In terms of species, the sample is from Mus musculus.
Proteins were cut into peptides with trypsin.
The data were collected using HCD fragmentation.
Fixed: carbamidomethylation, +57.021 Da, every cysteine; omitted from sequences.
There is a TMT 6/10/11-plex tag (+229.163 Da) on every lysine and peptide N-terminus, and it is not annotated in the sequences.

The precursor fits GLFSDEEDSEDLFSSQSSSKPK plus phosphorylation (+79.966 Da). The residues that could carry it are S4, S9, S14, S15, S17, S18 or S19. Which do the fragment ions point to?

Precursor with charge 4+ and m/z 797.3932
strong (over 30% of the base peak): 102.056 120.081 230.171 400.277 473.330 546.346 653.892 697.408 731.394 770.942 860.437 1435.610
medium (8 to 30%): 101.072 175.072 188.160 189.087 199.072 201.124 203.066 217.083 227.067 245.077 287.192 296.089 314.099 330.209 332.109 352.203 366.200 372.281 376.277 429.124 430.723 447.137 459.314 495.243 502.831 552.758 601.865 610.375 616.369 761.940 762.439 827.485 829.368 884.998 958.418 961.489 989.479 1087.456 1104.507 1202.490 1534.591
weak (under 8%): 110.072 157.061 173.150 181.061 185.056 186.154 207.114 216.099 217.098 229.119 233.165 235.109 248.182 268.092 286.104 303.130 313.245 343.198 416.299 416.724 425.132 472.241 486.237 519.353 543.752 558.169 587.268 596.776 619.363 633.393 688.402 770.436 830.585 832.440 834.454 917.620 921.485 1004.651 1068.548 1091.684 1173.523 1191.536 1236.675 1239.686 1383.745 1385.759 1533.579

Compatible with b6 at 958.418, b7 at 1087.456 and b8 at 1202.490: S4. Not compatible: S9. Evidence: y9++ at 697.408, y10++ at 770.942 and b6 at 958.418. Fits S4. Does not fit S14. Looking at y8++ at 653.892, y9++ at 697.408 and y10++ at 770.942, the match is with S4, not with S15. The modification is placed on S4, which gives GLFS[Phospho]DEEDSEDLFSSQSSSKPK.

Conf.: 99%
Interpreted peaks: 230.171 = intact tag, 473.330 = y2, 697.408 = y9++, 120.081 = Imm-F, 770.942 = y10++, 731.394 = b5-H3PO4, 102.056 = Imm-E, 860.437 = b6-H3PO4, 653.892 = y8++, 546.346 = y6++, 400.277 = b2, 1435.610 = b11-H3PO4, 332.109 = int EDS, 1104.507 = b8-H3PO4, 989.479 = b7-H3PO4, 217.083 = int SE, 610.375 = y7++, 314.099 = int EDS-H2O, 459.314 = y4++, 502.831 = y5++, 376.277 = y1, 199.072 = int SE-H2O, 245.077 = int DE, 227.067 = int DE-H2O, 958.418 = b6, 201.124 = int DL-CO, 203.066 = int DS, 287.192 = b1, 884.998 = y12++, 827.485 = y11++, 372.281 = a2, 616.369 = b4-H3PO4, 101.072 = Imm-Q, 1202.490 = b8, 175.072 = int SS, 1087.456 = b7, 601.865 = y7-NH3++, 762.439 = y10-H2O++ isotope, 447.137 = int DSED, 1534.591 = b11 isotope, 829.368 = b5, 761.940 = y10-H2O++, 189.087 = int SE-CO, 1533.579 = b11, 216.099 = int SQ, 688.402 = y9-H2O++, 1091.684 = y6, 619.363 = int SSSK, 185.056 = int DS-H2O, 229.119 = int DL, 235.109 = int FS, 1004.651 = y5, 217.098 = int FS-H2O, 157.061 = int SS-H2O, 519.353 = a3, 303.130 = int SSQ, 830.585 = y3, 207.114 = int FS-CO, 917.620 = y4, 1191.536 = b9-H3PO4